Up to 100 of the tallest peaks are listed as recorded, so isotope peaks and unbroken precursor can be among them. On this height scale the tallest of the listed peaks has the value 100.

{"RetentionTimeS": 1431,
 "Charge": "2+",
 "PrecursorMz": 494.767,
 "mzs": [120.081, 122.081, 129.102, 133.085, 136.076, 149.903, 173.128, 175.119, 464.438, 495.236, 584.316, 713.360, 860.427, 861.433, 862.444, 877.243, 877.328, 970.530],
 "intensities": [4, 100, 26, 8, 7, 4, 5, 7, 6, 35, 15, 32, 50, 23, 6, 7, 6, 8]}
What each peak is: y1+ +R (175.119), y4+ +FVY (584.316), y5+ +E (713.360), y6+ +F (860.427), imm F (120.081), imm Y (136.076), y6+ isotope (861.433), y6+ 2nd isotope (862.444)
Suggested sequence: KFEFVYR
Estimated confidence: confident
Other candidates: nothing close
Modifications: none | Matched intensity: 41% | Bonds covered: 4 of 6 | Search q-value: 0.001 | Source protein: Glycylpeptide N-tetradecanoyltransferase (SS50377_13566, V6M035) | Protein positions: 220-226 | Organism: Spironucleus salmonicida

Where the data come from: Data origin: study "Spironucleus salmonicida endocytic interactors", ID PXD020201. Organism: Spironucleus salmonicida. Recorded for this sample: extract: native anti-HA co-immunoprecipitation eluate. Protein cleavage by trypsin. The spectra were recorded on Orbitrap Fusion Lumos.